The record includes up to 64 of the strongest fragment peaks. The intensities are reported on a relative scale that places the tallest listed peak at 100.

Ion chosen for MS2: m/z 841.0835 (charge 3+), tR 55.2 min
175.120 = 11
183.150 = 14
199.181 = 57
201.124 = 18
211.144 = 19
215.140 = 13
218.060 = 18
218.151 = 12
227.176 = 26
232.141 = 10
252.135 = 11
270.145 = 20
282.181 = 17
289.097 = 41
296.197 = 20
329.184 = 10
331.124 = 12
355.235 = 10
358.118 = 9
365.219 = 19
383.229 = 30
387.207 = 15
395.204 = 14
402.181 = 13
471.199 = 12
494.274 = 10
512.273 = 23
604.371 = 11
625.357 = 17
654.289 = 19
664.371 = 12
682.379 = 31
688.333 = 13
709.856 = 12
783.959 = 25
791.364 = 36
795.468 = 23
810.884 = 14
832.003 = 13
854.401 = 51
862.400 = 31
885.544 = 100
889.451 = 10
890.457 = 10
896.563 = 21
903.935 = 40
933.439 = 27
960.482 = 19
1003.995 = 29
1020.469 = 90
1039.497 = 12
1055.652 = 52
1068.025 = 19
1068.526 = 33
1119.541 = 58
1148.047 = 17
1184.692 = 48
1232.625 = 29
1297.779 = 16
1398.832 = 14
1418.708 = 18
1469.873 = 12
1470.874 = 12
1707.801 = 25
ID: LLC[+57.0215]GASLVSSDWLVSAAHC[+57.0215]VYGR
Reliability: very strong
Calculated mass: 2520.2253 Da | Intensity explained: 53% | From protein: Enteropeptidase (TMPRSS15, P98073) | Residues: 808-830 | Observed mass: 2520.229 Da | Order not shown by the fragments: G4-A5, S10-D11, H18-C19
Interpreted peaks: 175.120 = y1; 199.181 = a2; 201.124 = int SL; 218.060 = int C[+57.0215]G; 227.176 = b2; 232.141 = y2; 289.097 = int C[+57.0215]GA; 329.184 = int GASL; 387.207 = b3; 395.204 = y3; 402.181 = int LC[+57.0215]GA; 494.274 = y4; 709.856 = y12++; 791.364 = y6; 810.884 = y14++; 854.401 = y15++; 862.400 = y7; 903.935 = y16++; 933.439 = y8; 960.482 = y17++; 1003.995 = y18++; 1020.469 = y9; 1068.025 = y20++; 1068.526 = y20++ iso1; 1119.541 = y10; 1148.047 = y21++; 1232.625 = y11; 1418.708 = y12; 1707.801 = y15

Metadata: The protein sample was treated with trypsin for digestion.